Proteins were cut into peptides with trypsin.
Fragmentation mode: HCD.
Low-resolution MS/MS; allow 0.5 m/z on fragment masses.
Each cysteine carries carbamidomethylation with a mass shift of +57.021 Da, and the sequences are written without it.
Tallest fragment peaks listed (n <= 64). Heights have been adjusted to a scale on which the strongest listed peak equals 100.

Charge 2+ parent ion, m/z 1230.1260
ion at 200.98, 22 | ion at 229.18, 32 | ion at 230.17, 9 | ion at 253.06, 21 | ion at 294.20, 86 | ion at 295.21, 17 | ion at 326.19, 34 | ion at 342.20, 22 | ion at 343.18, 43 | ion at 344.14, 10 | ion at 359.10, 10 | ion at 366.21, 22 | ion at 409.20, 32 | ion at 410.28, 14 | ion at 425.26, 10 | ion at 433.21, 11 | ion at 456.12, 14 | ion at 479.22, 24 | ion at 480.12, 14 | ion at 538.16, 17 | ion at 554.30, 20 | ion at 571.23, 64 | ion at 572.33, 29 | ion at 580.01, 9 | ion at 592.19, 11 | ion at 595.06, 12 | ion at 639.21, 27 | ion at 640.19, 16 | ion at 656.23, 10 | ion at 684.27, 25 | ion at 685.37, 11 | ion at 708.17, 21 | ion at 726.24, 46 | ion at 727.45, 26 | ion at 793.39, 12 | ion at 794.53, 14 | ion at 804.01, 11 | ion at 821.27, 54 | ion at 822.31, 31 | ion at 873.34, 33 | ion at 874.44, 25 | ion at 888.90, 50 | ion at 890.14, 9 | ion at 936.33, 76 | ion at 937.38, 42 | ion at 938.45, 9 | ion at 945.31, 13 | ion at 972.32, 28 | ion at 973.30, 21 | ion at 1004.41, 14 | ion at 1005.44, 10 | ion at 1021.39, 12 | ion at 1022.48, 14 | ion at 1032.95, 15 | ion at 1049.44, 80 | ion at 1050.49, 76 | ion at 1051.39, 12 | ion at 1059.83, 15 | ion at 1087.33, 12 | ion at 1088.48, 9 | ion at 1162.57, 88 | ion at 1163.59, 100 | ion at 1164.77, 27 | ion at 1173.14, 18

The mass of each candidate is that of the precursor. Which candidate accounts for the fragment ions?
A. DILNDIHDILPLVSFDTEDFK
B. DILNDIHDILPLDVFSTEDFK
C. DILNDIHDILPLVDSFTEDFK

Answer: B, DILNDIHDILPLDVFSTEDFK. Matched b and y ions stand at 17 for A, 20 for B and 18 for C.

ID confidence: near certain, 99%
Peaks accounted for:
mz,ion
294.20,y2 +FK
409.20,y3 +D
538.16,y4 +E
639.21,y5 +T
726.24,y6 +S
873.34,y7 +F
972.32,y8 +V
1087.33,y9 +D
888.90,y15(2+)
229.18,b2 +DI
342.20,b3 +L
456.12,b4 +N
571.23,b5 +D
684.27,b6 +I
821.27,b7 +H
936.33,b8 +D
1049.44,b9 +I
1162.57,b10 +L
200.98,a2
656.23,a6
793.39,a7
1021.39,a9
572.33,b5 13C
685.37,b6 13C
822.31,b7 13C
937.38,b8 13C
973.30,y8 13C
1088.48,y9 13C